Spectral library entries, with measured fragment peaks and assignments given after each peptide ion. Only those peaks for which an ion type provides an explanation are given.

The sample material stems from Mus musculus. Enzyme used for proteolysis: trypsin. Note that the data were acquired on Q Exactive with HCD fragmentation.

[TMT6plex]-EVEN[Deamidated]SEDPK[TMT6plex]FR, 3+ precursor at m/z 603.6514
112.087/651 (R-NH3 immonium)
120.081/795 (F immonium)
158.092/1047 (y1-NH3)
175.119/5020 (y1)
230.170/5996 (tag ion)
331.218/774 (a1)
359.213/1750 (b1)
380.239/680 (y4-NH3++)
388.752/10000 (y4++)
430.285/457 (a2)
458.281/1013 (b2)
554.304/1427 (y7++)
559.329/370 (a3)
587.324/1910 (b3)
702.351/2346 (b4)
776.498/588 (y4)
1033.454/1099 (b7)
Confidence in the match: 95%

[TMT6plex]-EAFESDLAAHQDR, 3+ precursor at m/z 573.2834
102.056/2620 (E immonium)
110.072/6553 (H immonium)
112.087/726 (R-NH3 immonium)
120.081/3848 (F immonium)
157.134/574 (internal LA-CO)
158.093/1033 (y1-NH3)
175.119/7568 (y1)
181.109/540 (internal AH-CO)
185.129/522 (internal LA)
203.067/936 (internal SD)
209.104/2257 (internal AH)
230.170/2607 (tag ion)
266.125/1249 (internal HQ)
278.136/4033 (y4++)
280.140/611 (internal AAH)
290.146/1165 (y2)
313.654/1091 (y5++)
331.219/995 (a1)
337.162/573 (internal AHQ)
349.173/878 (y6++)
359.213/3586 (b1)
381.152/493 (internal HQD)
400.194/698 (y3-H2O)
401.178/959 (y3-NH3)
402.255/963 (a2)
405.715/439 (y7++)
418.205/3967 (y3)
430.250/7451 (b2)
538.238/484 (y4-NH3)
549.324/1700 (a3)
555.264/3892 (y4)
577.319/7090 (b3)
626.301/4709 (y5)
678.365/709 (a4)
697.338/4167 (y6)
706.361/3235 (b4)
775.381/681 (b5-H2O)
793.391/1009 (b5)
810.422/1237 (y7)
890.409/901 (b6-H2O)
908.420/10000 (b6)
1021.513/630 (b7)
Confidence in the match: 99%